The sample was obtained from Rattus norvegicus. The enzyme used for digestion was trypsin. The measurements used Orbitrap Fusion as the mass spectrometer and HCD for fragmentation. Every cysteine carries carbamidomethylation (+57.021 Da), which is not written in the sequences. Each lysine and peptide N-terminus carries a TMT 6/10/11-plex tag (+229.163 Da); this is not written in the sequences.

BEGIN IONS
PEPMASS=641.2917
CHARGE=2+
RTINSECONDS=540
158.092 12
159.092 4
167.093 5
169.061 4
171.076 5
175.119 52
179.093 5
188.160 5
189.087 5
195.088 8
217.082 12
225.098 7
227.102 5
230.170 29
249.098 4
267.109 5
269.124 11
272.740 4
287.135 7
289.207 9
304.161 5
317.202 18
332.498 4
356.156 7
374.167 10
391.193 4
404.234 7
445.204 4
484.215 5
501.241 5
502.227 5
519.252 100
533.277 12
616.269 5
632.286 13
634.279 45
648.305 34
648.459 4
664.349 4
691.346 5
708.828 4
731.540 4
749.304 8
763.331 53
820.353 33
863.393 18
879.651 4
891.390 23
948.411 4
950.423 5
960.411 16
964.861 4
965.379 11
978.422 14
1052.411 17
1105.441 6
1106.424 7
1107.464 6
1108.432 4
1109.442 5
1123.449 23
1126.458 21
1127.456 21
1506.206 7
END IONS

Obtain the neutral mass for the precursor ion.
The calculation (m/z − 1.00728) × 2 returns 1280.569 Da.

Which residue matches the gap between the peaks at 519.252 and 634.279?
Gap: 115.027 | Match: aspartate (D) | Residue mass: 115.027

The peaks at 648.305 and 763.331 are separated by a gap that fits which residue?
The step is 115.026; aspartate (D) has residue mass 115.027 and matches it.

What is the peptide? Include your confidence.
SSEDDGASER
Reliability: secure, 99%

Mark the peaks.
{"y1-NH3": 158.092, "y1": 175.119, "int. SE-CO": 189.087, "int. SE": 217.082, "whole tag": 230.170, "y2-NH3": 287.135, "a1": 289.207, "y2": 304.161, "b1": 317.202, "y3-NH3": 374.167, "y3": 391.193, "b2": 404.234, "y4-NH3": 445.204, "y5-H2O": 501.241, "y5-NH3": 502.227, "y5": 519.252, "b3": 533.277, "y6-H2O": 616.269, "p-H2O²⁺": 632.286, "y6": 634.279, "b4": 648.305, "y7": 749.304, "b5": 763.331, "b6": 820.353, "a7": 863.393, "b7": 891.390, "a8": 950.423, "b8-H2O": 960.411, "y9": 965.379, "b8": 978.422, "b9": 1107.464}

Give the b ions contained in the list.
b1, b2, b3, b4, b5, b6, b7, b8 and b9.

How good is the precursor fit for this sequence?
The theoretical value, m/z 641.2914, yields a relative error of +0.4 ppm.